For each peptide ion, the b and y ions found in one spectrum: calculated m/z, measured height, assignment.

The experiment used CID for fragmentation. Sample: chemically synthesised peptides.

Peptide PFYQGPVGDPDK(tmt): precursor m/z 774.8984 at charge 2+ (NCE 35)
[
588.3555  100 [y3]
1013.5465  43 [y8]
961.4414  42 [b9]
760.4039  31 [y5]
956.5250  30 [y7]
376.2757  29 [y1]
652.8378  23 [y10^2+]
536.2504  15 [b4]
789.3930  11 [b7]
703.3824  9 [y4]
1173.5211  9 [b11]
507.2769  8 [y8^2+]
571.3062  8 [y9^2+]
593.2719  8 [b5]
690.3246  8 [b6]
408.1918  7 [b3]
245.1284  5 [b2]
1141.6051  5 [y9]
478.7661  4 [y7^2+]
726.3721  4 [y11^2+]
846.4145  4 [b8]
859.4723  3 [y6]
430.2398  2 [y6^2+]
491.3027  2 [y2]
1304.6685  2 [y10]
]

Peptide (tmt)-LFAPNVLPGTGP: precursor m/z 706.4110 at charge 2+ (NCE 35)
[
984.6080  100 [b7]
428.2140  67 [y5]
640.3665  30 [y7]
871.5239  13 [b6]
541.2980  11 [y6]
1239.7299  3 [b10]
561.3598  2 [b3]
851.4622  2 [y9]
]

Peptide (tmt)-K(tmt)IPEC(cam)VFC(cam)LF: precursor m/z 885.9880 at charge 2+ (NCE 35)
[
746.9064  100 [b8^2+]
803.4485  66 [b9^2+]
666.8911  39 [b7^2+]
700.5121  27 [b2]
1184.5479  23 [y9]
587.4281  21 [b1]
593.3569  20 [b6^2+]
1185.7065  20 [b6]
1071.4637  16 [y8]
543.8228  15 [b5^2+]
1332.7750  13 [b7]
586.2694  12 [y4]
926.6075  8 [b4]
1086.6382  7 [b5]
845.3685  5 [y6]
439.2010  2 [y3]
685.3378  2 [y5]
797.5649  2 [b3]
]

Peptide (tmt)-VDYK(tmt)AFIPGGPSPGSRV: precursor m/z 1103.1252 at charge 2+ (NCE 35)
[
881.4961  100 [y15^2+]
910.4741  90 [y10]
1295.7764  53 [b7]
1182.6923  39 [b6]
1044.5857  19 [b16^2+]
1241.6637  17 [y13]
1035.6239  16 [b5]
964.5868  15 [b4]
1023.5582  15 [y11]
1761.9849  13 [y15]
444.2656  12 [b2]
1170.6266  12 [y12]
939.0096  10 [y16^2+]
1877.0118  6 [y16]
813.4213  5 [y9]
894.5084  5 [b13^2+]
515.2936  4 [y5]
756.3999  4 [y8]
799.9644  4 [y14^2+]
1598.9216  4 [y14]
699.3784  3 [y7]
1506.8721  3 [b10]
607.3289  2 [b3]
1449.8506  2 [b9]
1603.9248  2 [b11]
1690.9569  2 [b12]
753.9397  1 [b10^2+]
802.4661  1 [b11^2+]
845.9821  1 [b12^2+]
966.5352  1 [b15^2+]
]

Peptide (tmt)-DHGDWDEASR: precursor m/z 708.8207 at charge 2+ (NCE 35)
[
763.3369  100 [y6]
654.3044  99 [b4]
462.2307  77 [y4]
955.4107  70 [b6]
1072.4442  57 [y9]
345.1971  41 [b1]
1084.4534  17 [b7]
333.1881  15 [y3]
935.3854  13 [y8]
482.2561  10 [b2]
478.2090  9 [b6^2+]
578.2488  9 [b8^2+]
542.7303  7 [b7^2+]
539.2775  6 [b3]
577.2576  6 [y5]
1242.5225  6 [b9]
1155.4905  5 [b8]
536.7258  4 [y9^2+]
840.3838  4 [b5]
878.3639  4 [y7]
621.7649  3 [b9^2+]
]

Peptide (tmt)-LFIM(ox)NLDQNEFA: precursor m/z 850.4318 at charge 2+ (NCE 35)
[
977.5692  100 [b6]
723.2944  87 [y6]
1220.6547  50 [b8]
603.4067  37 [b3]
750.4421  37 [b4]
1092.5961  31 [b7]
1463.7402  31 [b10]
950.4214  19 [y8]
343.2543  12 [b1]
490.3227  12 [b2]
836.3785  12 [y7]
864.4851  12 [b5]
1097.4568  12 [y9]
1334.6976  12 [b9]
1210.5409  6 [y10]
]

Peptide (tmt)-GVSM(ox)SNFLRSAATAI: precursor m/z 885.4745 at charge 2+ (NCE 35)
[
819.9272  100 [b14^2+]
733.8848  45 [b12^2+]
784.4086  42 [b13^2+]
698.3662  23 [b11^2+]
821.4025  22 [b6]
386.2601  20 [b2]
1150.6215  17 [y11]
473.2921  15 [b3]
689.3940  15 [y7]
1063.5895  14 [y10]
802.4781  12 [y8]
1081.5549  12 [b8]
1384.6890  12 [y13]
968.4709  11 [b7]
287.1917  10 [b1]
620.3275  10 [b4]
649.3321  10 [y12^2+]
949.5466  10 [y9]
619.3317  9 [b9^2+]
662.8477  7 [b10^2+]
707.3596  5 [b5]
1297.6569  4 [y12]
1237.6560  3 [b9]
1395.7252  3 [b11]
1466.7623  3 [b12]
1483.7573  3 [y14]
532.2984  2 [y10^2+]
742.3823  2 [y14^2+]
345.2007  1 [y7^2+]
375.2238  1 [y4]
401.7427  1 [y8^2+]
446.2609  1 [y5]
692.8481  1 [y13^2+]
]

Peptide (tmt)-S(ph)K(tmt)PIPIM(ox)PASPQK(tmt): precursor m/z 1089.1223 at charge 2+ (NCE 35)
[
856.5090  100 [y6]
1213.6812  91 [y9]
601.3871  71 [y3]
891.0416  68 [y12^2+]
901.4880  54 [b12^2+]
376.2757  53 [y1]
964.5633  41 [b4]
1423.8180  40 [y11]
688.4191  32 [y4]
1003.5444  31 [y7]
1174.7001  26 [b6]
1321.7355  26 [b7]
1489.8254  10 [b9]
1061.6161  9 [b5]
759.4562  7 [y5]
754.4265  6 [b2]
1781.0759  6 [y12]
837.4587  5 [b11^2+]
1801.9688  5 [b12]
504.3343  4 [y2]
558.8179  4 [y8^2+]
661.3714  3 [b7^2+]
745.4163  3 [b9^2+]
397.1686  2 [b1]
587.8537  2 [b6^2+]
712.4127  2 [y11^2+]
788.9324  2 [b10^2+]
851.4792  2 [b3]
1116.6284  2 [y8]
1576.8574  2 [b10]
1326.7653  1 [y10]
]

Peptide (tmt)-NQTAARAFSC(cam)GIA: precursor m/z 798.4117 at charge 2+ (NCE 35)
[
753.8879  100 [b12^2+]
697.3458  97 [b11^2+]
668.8351  16 [b10^2+]
1124.5518  14 [y11]
715.3936  11 [b5]
472.2717  10 [b2]
1252.6102  10 [y12]
545.3038  9 [b8^2+]
573.3194  9 [b3]
644.3565  9 [b4]
1089.6002  9 [b8]
1023.5040  8 [y10]
344.2131  7 [b1]
588.8198  7 [b9^2+]
952.4669  7 [y9]
436.2510  6 [b6^2+]
871.4948  6 [b6]
1393.6844  6 [b11]
471.7696  5 [b7^2+]
881.4298  5 [y8]
1176.6323  4 [b9]
942.5319  3 [b7]
626.8088  2 [y12^2+]
725.3287  2 [y7]
420.1911  1 [y4]
507.2232  1 [y5]
654.2916  1 [y6]
]

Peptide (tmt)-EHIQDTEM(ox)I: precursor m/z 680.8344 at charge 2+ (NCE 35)
[
615.2871  100 [b8^2+]
1082.5316  20 [b7]
541.7694  18 [b7^2+]
737.4144  15 [b4]
609.3558  13 [b3]
852.4413  12 [b5]
624.2545  10 [y5]
279.1373  8 [y2]
953.4890  7 [b6]
496.2717  5 [b2]
477.2481  4 [b6^2+]
752.3131  4 [y6]
426.7243  2 [b5^2+]
509.2276  2 [y4]
865.3972  2 [y7]
359.2128  1 [b1]
408.1799  1 [y3]
]

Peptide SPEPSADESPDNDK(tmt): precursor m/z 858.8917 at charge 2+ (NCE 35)
[
702.3280  100 [y11^2+]
817.4253  55 [y5]
815.3757  31 [y13^2+]
904.4573  24 [y6]
376.2757  17 [y1]
605.3456  17 [y3]
1226.4807  17 [b12]
766.8493  14 [y12^2+]
813.3261  14 [b8]
1033.4999  14 [y7]
1148.5269  14 [y8]
684.2835  10 [b7]
900.3582  10 [b9]
569.2566  7 [b6]
610.2856  7 [y9^2+]
720.3726  7 [y4]
1219.5640  7 [y9]
1403.6488  7 [y11]
491.3027  3 [y2]
517.2536  3 [y7^2+]
1112.4379  3 [b11]
1341.5077  3 [b13]
1532.6914  3 [y12]
]